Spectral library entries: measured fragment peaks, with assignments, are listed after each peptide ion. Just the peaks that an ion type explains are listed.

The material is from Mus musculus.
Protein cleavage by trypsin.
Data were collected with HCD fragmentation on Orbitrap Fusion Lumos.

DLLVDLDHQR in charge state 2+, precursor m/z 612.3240
175.119 (24) [y1];
201.123 (94) [a2];
229.118 (74) [b2];
342.202 (35) [b3];
440.237 (48) [y3];
441.265 (12) [b4];
441.727 (15) [y7++];
498.264 (12) [y8++];
555.262 (17) [y4];
668.346 (33) [y5];
783.374 (100) [y6];
882.442 (77) [y7];
995.522 (33) [y8]
Confidence: 99%